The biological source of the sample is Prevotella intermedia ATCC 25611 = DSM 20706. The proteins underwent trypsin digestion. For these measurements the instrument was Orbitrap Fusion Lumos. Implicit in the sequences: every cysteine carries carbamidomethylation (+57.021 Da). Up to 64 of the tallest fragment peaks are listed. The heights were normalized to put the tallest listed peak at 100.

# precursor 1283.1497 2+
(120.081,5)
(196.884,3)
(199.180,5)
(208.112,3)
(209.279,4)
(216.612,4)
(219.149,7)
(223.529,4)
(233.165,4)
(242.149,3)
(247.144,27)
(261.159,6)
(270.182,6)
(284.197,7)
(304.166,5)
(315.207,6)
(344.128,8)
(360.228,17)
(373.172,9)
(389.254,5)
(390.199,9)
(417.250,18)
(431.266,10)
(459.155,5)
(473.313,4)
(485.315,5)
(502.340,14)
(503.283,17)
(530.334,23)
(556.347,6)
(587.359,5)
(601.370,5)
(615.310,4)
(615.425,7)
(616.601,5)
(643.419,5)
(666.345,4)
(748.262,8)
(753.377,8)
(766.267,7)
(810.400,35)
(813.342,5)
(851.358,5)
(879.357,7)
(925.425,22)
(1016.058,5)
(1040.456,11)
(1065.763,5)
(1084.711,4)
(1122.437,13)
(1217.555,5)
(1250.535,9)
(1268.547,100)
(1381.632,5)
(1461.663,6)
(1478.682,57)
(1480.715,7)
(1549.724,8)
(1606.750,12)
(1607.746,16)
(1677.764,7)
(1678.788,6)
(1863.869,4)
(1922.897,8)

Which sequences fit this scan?
1) VFILGIGSTAGAPIPMDDGSYLQDK, 99%

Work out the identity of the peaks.
1268.547 y11; 1478.682 y13; 810.400 y7; 247.144 b2; 530.334 b5; 925.425 y8; 360.228 b3; 503.283 y4; 1607.746 y15 isotope; 502.340 a5; 1606.750 y15; 1040.456 y9; 431.266 int. FILG; 390.199 y3; 373.172 y3-NH3; 1250.535 y11-H2O; 1549.724 y14; 753.377 y6; 1922.897 y19; 344.128 int. PMD; 219.149 a2; 284.197 int. ILG; 615.425 a6; 1461.663 y13-NH3; 261.159 int. FI; 1381.632 y12; 120.081 immonium F; 643.419 b6; 459.155 int. PMDD; 666.345 y5; 233.165 int. FI-CO; 473.313 b4; 242.149 int. LQ

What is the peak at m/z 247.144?
The ion at m/z 247.144 is b2, corresponding to the first 2 residues (VF), charge 1+.

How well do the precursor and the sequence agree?
The calculated value is m/z 1283.1489, and the resulting error is +0.6 ppm.

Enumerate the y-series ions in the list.
y3, y4, y5, y6, y7, y8, y9, y11, y12, y13, y14, y15 and y19.

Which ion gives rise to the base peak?
The ion y11 accounts for m/z 1268.547: the last 11 residues (PMDDGSYLQDK), charge 1+.